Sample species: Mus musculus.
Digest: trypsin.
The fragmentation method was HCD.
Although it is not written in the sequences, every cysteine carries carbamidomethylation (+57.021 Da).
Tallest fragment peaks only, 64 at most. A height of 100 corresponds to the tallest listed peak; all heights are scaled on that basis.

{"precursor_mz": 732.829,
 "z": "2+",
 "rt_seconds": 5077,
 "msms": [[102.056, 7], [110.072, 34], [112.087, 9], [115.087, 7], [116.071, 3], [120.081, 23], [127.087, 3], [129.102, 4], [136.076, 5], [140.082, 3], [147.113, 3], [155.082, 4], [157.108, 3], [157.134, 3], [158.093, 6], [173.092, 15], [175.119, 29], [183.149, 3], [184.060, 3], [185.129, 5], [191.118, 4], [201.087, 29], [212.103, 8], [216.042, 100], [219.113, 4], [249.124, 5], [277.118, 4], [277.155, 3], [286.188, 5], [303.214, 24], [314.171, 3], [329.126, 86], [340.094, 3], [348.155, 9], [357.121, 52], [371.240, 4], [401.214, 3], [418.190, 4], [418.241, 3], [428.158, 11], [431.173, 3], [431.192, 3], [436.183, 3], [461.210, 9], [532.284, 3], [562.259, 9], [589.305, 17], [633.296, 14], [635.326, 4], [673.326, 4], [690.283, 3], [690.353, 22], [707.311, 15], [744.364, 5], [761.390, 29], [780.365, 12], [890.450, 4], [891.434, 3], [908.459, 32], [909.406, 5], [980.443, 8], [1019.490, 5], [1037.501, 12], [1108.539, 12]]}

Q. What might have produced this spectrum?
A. Y[+79.9663]LAEFATGNDRK
Confidence: confident, 98%
Other contenders: none

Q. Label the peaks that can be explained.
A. 147.113 y(1) +K; 303.214 y(2) +R; 418.241 y(3) +D; 532.284 y(4) +N; 589.305 y(5) +G; 690.353 y(6) +T; 761.390 y(7) +A; 908.459 y(8) +F; 1037.501 y(9) +E; 1108.539 y(10) +A; 357.121 b(2) +Y[+79.9663]L; 428.158 b(3) +A; 129.102 y(1)-H2O; 286.188 y(2)-NH3; 401.214 y(3)-NH3; 673.326 y(6)-NH3; 744.364 y(7)-NH3; 890.450 y(8)-H2O; 891.434 y(8)-NH3; 1019.490 y(9)-H2O; 216.042 a(1); 329.126 a(2); 155.082 internal-AT-H2O; 157.134 internal-LA-CO; 173.092 internal-AT; 185.129 internal-LA; 191.118 internal-FA-CO; 201.087 internal-AE; 219.113 internal-FA; 249.124 internal-EF-CO; 277.118 internal-EF; 314.171 internal-LAE; 348.155 internal-AEF; 102.056 immonium E; 112.087 immonium R-NH3; 120.081 immonium F; 136.076 immonium Y

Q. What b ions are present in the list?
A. b2 and b3.

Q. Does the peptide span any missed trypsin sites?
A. 1, namely after R11.

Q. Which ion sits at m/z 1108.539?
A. Identity of m/z 1108.539: y(10) - the last 10 residues (AEFATGNDRK), charge 1+.

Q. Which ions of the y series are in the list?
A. y1, y2, y3, y4, y5, y6, y7, y8, y9 and y10.